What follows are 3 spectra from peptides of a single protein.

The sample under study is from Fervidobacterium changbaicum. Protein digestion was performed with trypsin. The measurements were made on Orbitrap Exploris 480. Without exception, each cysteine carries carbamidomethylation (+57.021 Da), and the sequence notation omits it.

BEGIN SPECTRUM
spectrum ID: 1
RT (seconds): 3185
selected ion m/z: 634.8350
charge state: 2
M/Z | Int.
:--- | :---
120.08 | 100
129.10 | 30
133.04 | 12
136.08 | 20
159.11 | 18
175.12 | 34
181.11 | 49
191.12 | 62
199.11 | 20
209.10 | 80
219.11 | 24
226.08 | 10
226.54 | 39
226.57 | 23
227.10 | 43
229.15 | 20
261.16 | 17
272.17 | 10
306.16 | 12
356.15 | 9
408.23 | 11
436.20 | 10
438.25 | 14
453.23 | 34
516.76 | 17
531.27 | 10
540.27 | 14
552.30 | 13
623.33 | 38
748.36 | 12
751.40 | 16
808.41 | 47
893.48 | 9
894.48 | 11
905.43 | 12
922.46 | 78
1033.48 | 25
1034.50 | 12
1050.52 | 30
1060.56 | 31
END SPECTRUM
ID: HAPEELALFNK
Estimated confidence: 99%
Ions assigned: y2 = 261.16 | y3 = 408.23 | y9 = 1060.56 | b2 = 209.10 | b3 = 306.16 | b7 = 748.36 | y1-H2O = 129.10 | a2 = 181.11 | PEE internal = 356.15 | PEELA internal = 540.27 | F immonium = 120.08

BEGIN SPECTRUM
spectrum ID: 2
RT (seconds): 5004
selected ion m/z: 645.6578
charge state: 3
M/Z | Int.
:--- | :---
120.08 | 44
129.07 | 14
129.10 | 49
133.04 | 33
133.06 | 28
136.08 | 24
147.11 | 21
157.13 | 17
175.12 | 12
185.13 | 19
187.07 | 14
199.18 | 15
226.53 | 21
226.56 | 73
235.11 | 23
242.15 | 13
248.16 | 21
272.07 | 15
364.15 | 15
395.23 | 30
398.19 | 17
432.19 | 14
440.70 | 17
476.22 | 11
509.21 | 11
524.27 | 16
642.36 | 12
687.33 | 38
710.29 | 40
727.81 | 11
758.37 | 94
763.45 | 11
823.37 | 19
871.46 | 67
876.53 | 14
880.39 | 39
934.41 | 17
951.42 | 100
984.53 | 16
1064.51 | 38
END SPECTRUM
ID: NGEHASNLGALIAYEFTK
Estimated confidence: 99%
Ions assigned: y1 = 147.11 | y2 = 248.16 | y3 = 395.23 | y4 = 524.27 | y5 = 687.33 | y6 = 758.37 | y7 = 871.46 | y8 = 984.53 | b5 = 509.21 | b7 = 710.29 | b8 = 823.37 | b9 = 880.39 | b9(2+) = 440.70 | b10 = 951.42 | b10(2+) = 476.22 | b11 = 1064.51 | y1-H2O = 129.10 | b9-NH3(2+) = 432.19 | b10-NH3 = 934.41 | GA internal = 129.07 | AL-CO internal = 157.13 | AL internal = 185.13 | GE internal = 187.07 | AY internal = 235.11 | LGA internal = 242.15 | AYE internal = 364.15 | F immonium = 120.08 | Y immonium = 136.08

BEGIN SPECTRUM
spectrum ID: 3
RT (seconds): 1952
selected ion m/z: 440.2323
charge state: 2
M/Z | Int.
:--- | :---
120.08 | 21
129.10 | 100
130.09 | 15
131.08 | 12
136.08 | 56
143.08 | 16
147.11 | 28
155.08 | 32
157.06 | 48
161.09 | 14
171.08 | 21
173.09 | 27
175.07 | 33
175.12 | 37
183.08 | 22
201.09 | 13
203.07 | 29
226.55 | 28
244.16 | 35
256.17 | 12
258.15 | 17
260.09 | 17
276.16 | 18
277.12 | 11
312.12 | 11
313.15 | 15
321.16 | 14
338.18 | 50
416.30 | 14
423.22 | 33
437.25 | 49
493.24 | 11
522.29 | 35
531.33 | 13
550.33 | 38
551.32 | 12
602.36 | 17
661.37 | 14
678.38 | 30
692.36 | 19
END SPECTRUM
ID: EAELVYR
Estimated confidence: 99%
Ions assigned: y1 = 175.12 | y2 = 338.18 | y3 = 437.25 | y4 = 550.33 | b2 = 201.09 | y2-NH3 = 321.16 | y5-H2O = 661.37 | b2-H2O = 183.08 | b3-H2O = 312.12 | a2 = 173.09 | Y immonium = 136.08
Likely interfering peptide: SDGVVFEK, 2+, precursor 440.72. Ions: y1 = 147.11 | b2 = 203.07 | b3 = 260.09 | y2 = 276.16 | y3 = 423.22 | y4 = 522.29 | y6 = 678.38

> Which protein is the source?
Probable butyrate kinase (buk, A0ABX5QPX2).

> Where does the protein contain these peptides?
HAPEELALFNK (31-41), NGEHASNLGALIAYEFTK (100-117), EAELVYR (268-274).

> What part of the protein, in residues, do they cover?
Of the 361 residues in the protein, the peptides cover 36, or 10%.